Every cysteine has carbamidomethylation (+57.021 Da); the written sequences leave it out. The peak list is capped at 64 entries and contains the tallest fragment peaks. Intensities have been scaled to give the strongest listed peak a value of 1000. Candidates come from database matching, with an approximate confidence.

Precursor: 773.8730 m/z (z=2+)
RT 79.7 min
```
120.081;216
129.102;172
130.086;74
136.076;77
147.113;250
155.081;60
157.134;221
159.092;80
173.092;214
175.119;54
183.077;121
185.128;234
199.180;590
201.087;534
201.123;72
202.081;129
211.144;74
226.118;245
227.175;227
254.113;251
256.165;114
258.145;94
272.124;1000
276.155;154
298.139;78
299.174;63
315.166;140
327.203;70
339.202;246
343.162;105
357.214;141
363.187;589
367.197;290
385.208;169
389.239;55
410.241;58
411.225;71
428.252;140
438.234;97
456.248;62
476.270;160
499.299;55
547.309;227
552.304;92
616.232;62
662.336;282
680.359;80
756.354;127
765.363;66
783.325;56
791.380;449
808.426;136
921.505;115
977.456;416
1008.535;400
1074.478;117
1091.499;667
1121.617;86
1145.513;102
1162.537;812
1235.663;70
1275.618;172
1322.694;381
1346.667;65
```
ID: EAALANWEDAISEK
Est. probability: 0.99
Modifications: none; Theoretical neutral mass: 1545.7311 Da; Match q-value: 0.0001; Stretches of unproven order: E1-A2
Fragment assignments:
147.113 y1
276.155 y2
363.187 y3
476.270 y4
547.309 y5
662.336 y6
791.380 y7
977.456 y8
1091.499 y9
1162.537 y10
1275.618 y11
1346.667 y12
201.087 b2
272.124 b3
385.208 b4
456.248 b5
129.102 y1-H2O
130.086 y1-NH3
258.145 y2-H2O
1074.478 y9-NH3
1145.513 y10-NH3
183.077 b2-H2O
254.113 b3-H2O
367.197 b4-H2O
438.234 b5-H2O
173.092 a2
357.214 a4
428.252 a5
765.363 prec-NH3^2+
157.134 internal-AL-CO
185.128 internal-AL
201.123 internal-IS
256.165 internal-AAL
299.174 internal-LAN
327.203 internal-AALA
159.092 immonium W

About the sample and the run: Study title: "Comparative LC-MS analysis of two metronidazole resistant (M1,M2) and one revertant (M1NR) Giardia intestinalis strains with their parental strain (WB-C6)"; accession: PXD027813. The sample was obtained from Giardia lamblia ATCC 50803. Sample details: material: trophozoite cells; medium: TYI-S-33; strain: WB-C6; genotype: parental, metronidazole sensitive. The digesting enzyme was trypsin. Instrument: Q Exactive Plus, HCD.